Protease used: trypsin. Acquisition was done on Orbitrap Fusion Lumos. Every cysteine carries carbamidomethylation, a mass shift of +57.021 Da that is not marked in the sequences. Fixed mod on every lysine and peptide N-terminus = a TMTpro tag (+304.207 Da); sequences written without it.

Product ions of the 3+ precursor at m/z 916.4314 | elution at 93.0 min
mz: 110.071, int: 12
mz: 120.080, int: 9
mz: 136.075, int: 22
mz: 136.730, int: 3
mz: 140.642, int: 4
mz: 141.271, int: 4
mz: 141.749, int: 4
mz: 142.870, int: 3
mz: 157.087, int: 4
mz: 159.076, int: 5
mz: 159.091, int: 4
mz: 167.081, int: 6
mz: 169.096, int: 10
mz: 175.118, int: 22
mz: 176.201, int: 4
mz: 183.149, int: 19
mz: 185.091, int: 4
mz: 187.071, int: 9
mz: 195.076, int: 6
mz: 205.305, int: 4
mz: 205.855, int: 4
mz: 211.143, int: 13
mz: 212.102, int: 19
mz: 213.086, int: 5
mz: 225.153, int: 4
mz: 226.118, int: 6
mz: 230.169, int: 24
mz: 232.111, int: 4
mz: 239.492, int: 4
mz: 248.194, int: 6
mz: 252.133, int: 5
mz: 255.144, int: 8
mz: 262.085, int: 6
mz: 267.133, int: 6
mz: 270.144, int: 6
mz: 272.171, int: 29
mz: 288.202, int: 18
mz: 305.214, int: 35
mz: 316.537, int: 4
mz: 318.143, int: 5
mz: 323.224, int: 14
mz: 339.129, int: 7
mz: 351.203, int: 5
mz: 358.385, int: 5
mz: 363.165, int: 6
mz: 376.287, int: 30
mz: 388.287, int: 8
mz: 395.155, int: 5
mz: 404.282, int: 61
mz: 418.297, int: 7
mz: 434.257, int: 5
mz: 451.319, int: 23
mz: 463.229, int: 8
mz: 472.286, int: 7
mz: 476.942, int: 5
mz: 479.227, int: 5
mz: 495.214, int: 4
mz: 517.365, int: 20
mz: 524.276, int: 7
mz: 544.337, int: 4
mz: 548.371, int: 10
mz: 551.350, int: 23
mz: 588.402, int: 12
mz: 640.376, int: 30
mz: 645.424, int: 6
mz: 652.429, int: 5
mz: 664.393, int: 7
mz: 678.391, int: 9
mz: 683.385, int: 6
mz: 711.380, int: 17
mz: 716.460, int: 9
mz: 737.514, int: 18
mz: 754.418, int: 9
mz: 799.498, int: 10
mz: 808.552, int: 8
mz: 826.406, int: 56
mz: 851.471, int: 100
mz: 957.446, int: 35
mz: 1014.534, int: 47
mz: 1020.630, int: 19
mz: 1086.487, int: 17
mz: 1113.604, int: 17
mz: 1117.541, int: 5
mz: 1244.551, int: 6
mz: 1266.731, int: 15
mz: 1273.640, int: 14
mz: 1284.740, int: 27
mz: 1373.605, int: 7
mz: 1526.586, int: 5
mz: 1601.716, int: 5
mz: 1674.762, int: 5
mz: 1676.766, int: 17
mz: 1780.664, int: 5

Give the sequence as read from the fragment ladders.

The uncharged mass of the precursor at m/z 916.4314 (3+) is 2746.272 Da.

y series, C-terminal end first, starting from the mass of water plus a proton (19.018):
y1 175.118: +156.100 = R
y2 272.171: +97.053 = P
y4 472.286: +200.115 = tentatively L/I + S, or T + V, order unknown
y6 640.376: +168.090 = tentatively A + P, order unknown
y7 754.418: +114.042 = N
y8 851.471: +97.053 = P
y9 1014.534: +163.063 = Y
y10 1113.604: +99.070 = V
y11 1273.640: +160.036 = C(+57.02)
Remaining mass between the last y ion and MH+: 1473.64 = a stretch of undetermined residues

b series, read from the N-terminus, starting from a proton (1.007):
b1 404.282: +403.275 = V with the terminal +304.21
b2 551.350: +147.068 = F
b3 711.380: +160.030 = C(+57.02)
b4 826.406: +115.026 = possibly D
b5 957.446: +131.040 = M
b6 1086.487: +129.041 = E
b8 1244.551: +158.064 = tentatively A + S, or G + T, order unknown
b9 1373.605: +129.054 = E

Joining the ladders at b 1373.605 and y 1273.640: 101.04 = T

Putting the steps together: VFC<gap 115.026>ME<gap 158.064>ETCVYPN<gap 168.090><gap 200.115>PR. This is not a full sequence.

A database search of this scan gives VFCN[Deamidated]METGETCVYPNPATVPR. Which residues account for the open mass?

N[Deamidated] accounts for the 115.026 gap (calc. 115.027).
TG accounts for the 158.064 gap (calc. 158.069).
PA accounts for the 168.090 gap (calc. 168.090).
TV accounts for the 200.115 gap (calc. 200.116).
Peptide mass: 2746.273 Da (calculated).

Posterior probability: 99%
Fragment ions: 175.118 y_1; 272.171 y_2; 472.286 y_4; 640.376 y_6; 754.418 y_7; 851.471 y_8; 1014.534 y_9; 1113.604 y_10; 1273.640 y_11; 404.282 b_1; 551.350 b_2; 711.380 b_3; 826.406 b_4; 957.446 b_5; 1086.487 b_6; 1244.551 b_8; 1373.605 b_9; 255.144 y_2-NH3; 376.287 a_1; 683.385 a_3; 159.076 int(TG); 169.096 int(PA); 187.071 int(GE); 212.102 int(PN); 252.133 int(PAT-H2O); 262.085 int(TC); 270.144 int(PAT); 120.080 imm(F); 136.075 imm(Y); 305.214 cleaved tag